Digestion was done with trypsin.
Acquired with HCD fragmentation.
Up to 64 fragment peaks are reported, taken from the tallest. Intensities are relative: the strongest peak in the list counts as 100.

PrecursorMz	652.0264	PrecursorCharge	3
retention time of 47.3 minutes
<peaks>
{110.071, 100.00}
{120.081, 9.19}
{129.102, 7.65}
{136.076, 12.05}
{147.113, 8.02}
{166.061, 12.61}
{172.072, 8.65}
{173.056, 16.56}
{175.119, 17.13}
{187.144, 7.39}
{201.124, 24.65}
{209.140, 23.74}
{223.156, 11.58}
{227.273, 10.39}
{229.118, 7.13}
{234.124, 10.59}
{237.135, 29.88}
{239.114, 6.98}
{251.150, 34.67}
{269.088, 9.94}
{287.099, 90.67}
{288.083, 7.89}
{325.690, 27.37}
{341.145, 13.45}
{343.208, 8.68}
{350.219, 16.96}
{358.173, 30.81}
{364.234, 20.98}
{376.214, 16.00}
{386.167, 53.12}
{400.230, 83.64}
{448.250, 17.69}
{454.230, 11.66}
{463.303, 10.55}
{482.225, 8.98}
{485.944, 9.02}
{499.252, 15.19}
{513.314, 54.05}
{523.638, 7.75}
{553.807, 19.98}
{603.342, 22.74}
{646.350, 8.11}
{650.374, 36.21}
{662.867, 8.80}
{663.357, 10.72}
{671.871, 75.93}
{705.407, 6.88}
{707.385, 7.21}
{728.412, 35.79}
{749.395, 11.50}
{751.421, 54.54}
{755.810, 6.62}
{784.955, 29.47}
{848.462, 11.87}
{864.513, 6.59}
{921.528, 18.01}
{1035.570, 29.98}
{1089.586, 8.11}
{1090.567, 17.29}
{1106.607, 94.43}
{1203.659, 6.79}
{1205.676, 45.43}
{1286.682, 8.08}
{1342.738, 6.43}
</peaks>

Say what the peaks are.
175.119 [y1 +R] | 343.208 [y3 +PA] | 400.230 [y4 +G] | 513.314 [y5 +I] | 650.374 [y6 +H] | 325.690 [y6 2+] | 751.421 [y7 +T] | 376.214 [y7 2+] | 864.513 [y8 +I] | 921.528 [y9 +G] | 1035.570 [y10 +N] | 1106.607 [y11 +A] | 553.807 [y11 2+] | 1205.676 [y12 +V] | 603.342 [y12 2+] | 1342.738 [y13 +H] | 671.871 [y13 2+] | 728.412 [y14 2+ +I] | 784.955 [y15 2+ +I] | 173.056 [b2 +DG] | 287.099 [b3 +N] | 386.167 [b4 +V] | 499.252 [b5 +I] | 749.395 [b7 +IH] | 848.462 [b8 +V] | 1090.567 [b11 +ANG] | 1203.659 [b12 +I] | 1089.586 [y11-NH3] | 662.867 [y13-H2O 2+] | 663.357 [y13-NH3 2+] | 269.088 [b3-H2O] | 482.225 [b5-NH3] | 1286.682 [b13-H2O] | 358.173 [a4] | 646.350 [precursor-NH3 3+] | 172.072 [int(GN)] | 209.140 [int(HV-CO)] | 223.156 [int(IH-CO)] | 237.135 [int(HV)] | 239.114 [int(TH)] | 251.150 [int(IH)] | 350.219 [int(IHV)] | 364.234 [int(IIH)] | 463.303 [int(VIIH)] | 110.071 [imm. H]

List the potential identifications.
#1 DGNVIIHVANGITHIGPAR, probability 0.99

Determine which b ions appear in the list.
b2, b3, b4, b5, b7, b8, b11 and b12.

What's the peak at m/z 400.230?
The annotation at m/z 400.230 is y4, which stands for the last 4 residues (GPAR), charge 1+.